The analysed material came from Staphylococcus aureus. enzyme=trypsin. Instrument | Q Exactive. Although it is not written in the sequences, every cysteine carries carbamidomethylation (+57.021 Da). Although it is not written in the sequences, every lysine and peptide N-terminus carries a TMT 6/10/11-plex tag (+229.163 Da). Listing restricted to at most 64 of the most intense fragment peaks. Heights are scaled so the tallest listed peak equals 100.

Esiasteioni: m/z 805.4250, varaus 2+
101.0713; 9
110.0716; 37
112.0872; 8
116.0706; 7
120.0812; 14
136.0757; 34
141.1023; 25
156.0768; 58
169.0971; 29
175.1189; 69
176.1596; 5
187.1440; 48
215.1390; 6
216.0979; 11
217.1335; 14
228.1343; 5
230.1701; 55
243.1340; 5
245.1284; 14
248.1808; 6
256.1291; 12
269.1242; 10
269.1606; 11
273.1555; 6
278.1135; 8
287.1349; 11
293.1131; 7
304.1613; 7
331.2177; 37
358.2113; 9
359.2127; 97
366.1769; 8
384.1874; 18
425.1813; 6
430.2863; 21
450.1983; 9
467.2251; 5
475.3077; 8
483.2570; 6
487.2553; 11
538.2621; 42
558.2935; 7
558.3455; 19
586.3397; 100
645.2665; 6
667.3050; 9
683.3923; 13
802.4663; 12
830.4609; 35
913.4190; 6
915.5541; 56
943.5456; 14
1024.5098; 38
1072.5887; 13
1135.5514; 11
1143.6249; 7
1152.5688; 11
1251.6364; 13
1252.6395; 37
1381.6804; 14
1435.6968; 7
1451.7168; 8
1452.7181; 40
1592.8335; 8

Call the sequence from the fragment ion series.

The precursor at m/z 805.4250, charge 2+, has a neutral mass of 1608.835 Da.

Starting from water plus a proton (19.018), the y series reads from the C-terminus:
y1 175.1189: +156.1011 = R
y2 304.1613: +129.0424 = E
y3 467.2251: +163.0638 = Y
y4 538.2621: +71.0370 = A
y5 667.3050: +129.0429 = E
y ion 1024.5098: +357.2048 = a stretch of undetermined residues
y ion 1152.5688: +128.0590 = Q
y ion 1251.6364: +99.0676 = V
From: last y ion; to: whole peptide (MH+); difference: 358.21 = E with the terminal +229.16

From the N-terminus, the b series, with one proton (1.007) as its origin:
b1 359.2127: +358.2054 = E with the terminal +229.16
b3 586.3397: +227.1270 = a gap (could be A + R, or L/I + N, or Q + V, in either order)
b4 683.3923: +97.0526 = P
b5 830.4609: +147.0686 = F
b6 943.5456: +113.0847 = L/I
b7 1072.5887: +129.0431 = E
b8 1143.6249: +71.0362 = A
From the end of the b ladder to the whole peptide (MH+, less water): 448.21 = a stretch of undetermined residues

The match is the peptide EVQPFIEAYER. Its calculated mass is 1608.835 Da. Note that the steps do not separate L from I.

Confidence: 99%
Fragment matches: 101.0713 -> Q immonium, 112.0872 -> R-NH3 immonium, 120.0812 -> F immonium, 136.0757 -> Y immonium, 175.1189 -> y1, 215.1390 -> int. IE-CO, 217.1335 -> int. PF-CO, 228.1343 -> int. VQ, 230.1701 -> tag ion, 243.1340 -> int. IE, 245.1284 -> int. PF, 287.1349 -> y2-NH3, 293.1131 -> int. YE, 304.1613 -> y2, 331.2177 -> a1, 358.2113 -> int. PFI, 359.2127 -> b1, 430.2863 -> a2, 450.1983 -> y3-NH3, 467.2251 -> y3, 487.2553 -> int. PFIE, 538.2621 -> y4, 558.2935 -> int. PFIEA, 558.3455 -> a3, 586.3397 -> b3, 667.3050 -> y5, 683.3923 -> b4, 802.4663 -> a5, 830.4609 -> b5, 915.5541 -> a6, 943.5456 -> b6, 1024.5098 -> y8, 1072.5887 -> b7, 1135.5514 -> y9-NH3, 1143.6249 -> b8, 1152.5688 -> y9, 1251.6364 -> y10